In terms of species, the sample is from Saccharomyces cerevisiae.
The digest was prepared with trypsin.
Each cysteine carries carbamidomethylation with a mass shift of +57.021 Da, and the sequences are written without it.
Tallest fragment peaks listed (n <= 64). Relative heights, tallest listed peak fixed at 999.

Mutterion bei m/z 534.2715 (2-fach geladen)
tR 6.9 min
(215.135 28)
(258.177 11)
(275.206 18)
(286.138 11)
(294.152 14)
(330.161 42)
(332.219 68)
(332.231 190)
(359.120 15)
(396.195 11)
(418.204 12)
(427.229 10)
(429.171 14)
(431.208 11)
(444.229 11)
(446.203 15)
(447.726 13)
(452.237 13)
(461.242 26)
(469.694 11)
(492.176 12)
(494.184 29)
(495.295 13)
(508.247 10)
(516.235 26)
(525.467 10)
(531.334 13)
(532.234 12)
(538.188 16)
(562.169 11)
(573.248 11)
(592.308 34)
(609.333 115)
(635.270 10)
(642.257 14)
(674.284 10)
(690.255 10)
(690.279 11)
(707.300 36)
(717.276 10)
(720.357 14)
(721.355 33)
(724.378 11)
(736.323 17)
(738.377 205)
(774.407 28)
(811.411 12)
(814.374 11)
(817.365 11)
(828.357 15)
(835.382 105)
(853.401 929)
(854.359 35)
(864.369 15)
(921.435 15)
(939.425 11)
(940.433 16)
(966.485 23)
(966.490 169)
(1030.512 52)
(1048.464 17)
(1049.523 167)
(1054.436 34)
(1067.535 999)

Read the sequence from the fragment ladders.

The neutral mass is 1066.528 Da for the 2+ precursor at m/z 534.2715.

The y-ion series, read from the C-terminus, with a start of 19.018 (water plus a proton):
y2 275.206: +256.188 = perhaps K + K
y3 332.231: +57.025 = G
y4 495.295: +163.064 = Y
y5 609.333: +114.038 = N
y6 738.377: +129.044 = E
y7 853.401: +115.024 = D
y8 966.490: +113.089 = L/I
What is left from the last y ion to MH+: 101.05 = T

From a start of one proton (1.007), the b ions read from the N-terminal end:
b2 215.135: +214.128 = possibly L/I + T (order not shown)
b3 330.161: +115.026 = D
b5 573.248: +243.087 = possibly D + Q, or E + N, or G + W (order not shown)
b6 736.323: +163.075 = Y
b8 921.435: +185.112 = possibly G + K (order not shown)
MH+ less water exceeds the last b ion by 128.09, corresponding to K

Between the cleavages of b 921.435 and y 275.206, by the precursor mass: 128.10 = K

Sequence matched: TLDENYGKK (theoretical mass 1066.529 Da). The masses do not tell L from I, so that choice is not read from the ladders.

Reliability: very high
Explained peaks:
275.206: y2
332.231: y3
495.295: y4
609.333: y5
738.377: y6
853.401: y7
966.490: y8
215.135: b2
330.161: b3
573.248: b5
736.323: b6
921.435: b8
258.177: y2-NH3
592.308: y5-NH3
720.357: y6-H2O
721.355: y6-NH3
835.382: y7-H2O
418.204: y7-H2O²⁺
1067.535: prec
359.120: int. DEN